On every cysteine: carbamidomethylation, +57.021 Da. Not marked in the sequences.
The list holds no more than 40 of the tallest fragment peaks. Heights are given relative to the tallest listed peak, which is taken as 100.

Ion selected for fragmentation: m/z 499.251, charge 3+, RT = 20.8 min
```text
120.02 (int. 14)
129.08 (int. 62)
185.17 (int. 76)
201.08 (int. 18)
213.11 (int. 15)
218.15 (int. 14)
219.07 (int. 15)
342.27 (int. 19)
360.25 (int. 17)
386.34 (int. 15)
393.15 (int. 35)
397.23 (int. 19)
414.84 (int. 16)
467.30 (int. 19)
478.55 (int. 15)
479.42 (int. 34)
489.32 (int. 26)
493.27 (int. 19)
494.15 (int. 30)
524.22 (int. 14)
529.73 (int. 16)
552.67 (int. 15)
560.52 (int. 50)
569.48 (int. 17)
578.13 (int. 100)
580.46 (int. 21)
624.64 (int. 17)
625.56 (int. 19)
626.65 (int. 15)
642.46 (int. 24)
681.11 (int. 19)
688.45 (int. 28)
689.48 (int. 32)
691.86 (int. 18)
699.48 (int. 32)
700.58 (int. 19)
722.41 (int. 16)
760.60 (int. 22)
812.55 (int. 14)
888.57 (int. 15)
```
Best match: LVEHEQAEAEAAAK (confident, 99%)
Molecular formula: C63H102N18O24
Matched intensity: 54%
Cleavages seen: 11 of 13
Species: Methylorubrum extorquens
Neutral mass: 1494.731 Da
Residues whose order the peaks leave open: A13-K14
Peak assignments: y11 2+ 578.13 | a2 185.17 | y1-H2O 129.08 | y6 560.52 | b4 479.42 | y7 689.48 | y5 489.32 | y12 2+ 642.46 | y8 760.60 | a5 580.46 | b3 342.27 | y13 2+ 691.86 | y4 360.25 | b2 213.11 | y9 888.57 | y2 218.15

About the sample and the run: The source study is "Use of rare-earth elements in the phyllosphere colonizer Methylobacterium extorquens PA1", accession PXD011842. Species: Methylorubrum extorquens PA1. Sample details: strain: PA1; material: bacterial cells. Proteins were cut into peptides with trypsin. The peptide ions were fragmented by HCD; the mass spectrometer was Orbitrap Fusion. Fragments were measured at unit resolution, so match them within 0.5 m/z.